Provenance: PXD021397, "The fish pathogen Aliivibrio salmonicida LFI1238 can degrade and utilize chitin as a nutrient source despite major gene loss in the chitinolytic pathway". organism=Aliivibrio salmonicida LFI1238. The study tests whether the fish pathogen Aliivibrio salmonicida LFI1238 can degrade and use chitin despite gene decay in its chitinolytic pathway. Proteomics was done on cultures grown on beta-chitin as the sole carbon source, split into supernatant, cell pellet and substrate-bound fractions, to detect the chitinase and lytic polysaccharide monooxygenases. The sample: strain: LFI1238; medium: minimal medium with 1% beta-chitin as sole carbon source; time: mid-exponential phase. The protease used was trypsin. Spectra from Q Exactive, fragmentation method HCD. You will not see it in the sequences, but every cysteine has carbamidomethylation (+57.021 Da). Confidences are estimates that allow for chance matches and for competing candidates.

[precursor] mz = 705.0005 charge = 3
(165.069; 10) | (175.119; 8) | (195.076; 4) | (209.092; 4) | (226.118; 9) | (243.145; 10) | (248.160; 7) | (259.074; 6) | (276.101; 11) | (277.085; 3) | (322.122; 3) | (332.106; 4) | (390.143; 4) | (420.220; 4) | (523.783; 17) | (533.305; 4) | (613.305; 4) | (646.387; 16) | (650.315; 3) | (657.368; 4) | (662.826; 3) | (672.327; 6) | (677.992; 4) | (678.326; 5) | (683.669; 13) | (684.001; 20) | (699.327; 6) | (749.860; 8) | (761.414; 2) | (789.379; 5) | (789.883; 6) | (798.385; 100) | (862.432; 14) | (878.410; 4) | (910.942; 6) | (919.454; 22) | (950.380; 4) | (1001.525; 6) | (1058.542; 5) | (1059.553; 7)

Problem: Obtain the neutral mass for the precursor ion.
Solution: 2111.980 Da, the result of (m/z minus 1.00728) times 3.

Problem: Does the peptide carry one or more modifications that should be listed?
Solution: Yes, report oxidation on M1.

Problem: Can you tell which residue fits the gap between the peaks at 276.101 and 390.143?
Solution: The two peaks differ by 114.042; this matches asparagine (N), residue mass 114.043.

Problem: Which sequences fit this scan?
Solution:
#1 M[Oxidation]QNKPSSYDREDLLASSR (0.90)

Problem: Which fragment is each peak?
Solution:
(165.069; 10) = ? | (175.119; 8) = y1 | (195.076; 4) = ? | (209.092; 4) = ? | (226.118; 9) = ? | (243.145; 10) = int(NK) | (248.160; 7) = ? | (259.074; 6) = b2-17 | (276.101; 11) = b2 | (277.085; 3) = ? | (322.122; 3) = ? | (332.106; 4) = ? | (390.143; 4) = b3 | (420.220; 4) = y4 | (523.783; 17) = y9^2+ | (533.305; 4) = y5 | (613.305; 4) = y16^3+ | (646.387; 16) = y6 | (650.315; 3) = ? | (657.368; 4) = ? | (662.826; 3) = y11^2+ | (672.327; 6) = ? | (677.992; 4) = ? | (678.326; 5) = ? | (683.669; 13) = precursor-64^3+ | (684.001; 20) = precursor-64^3+ isotope | (699.327; 6) = precursor-17^3+ | (749.860; 8) = y13^2+ | (761.414; 2) = y7 | (789.379; 5) = y14-18^2+ | (789.883; 6) = y14-18^2+ isotope | (798.385; 100) = y14^2+ | (862.432; 14) = y15^2+ | (878.410; 4) = ? | (910.942; 6) = y16-17^2+ | (919.454; 22) = y16^2+ | (950.380; 4) = ? | (1001.525; 6) = ? | (1058.542; 5) = ? | (1059.553; 7) = ?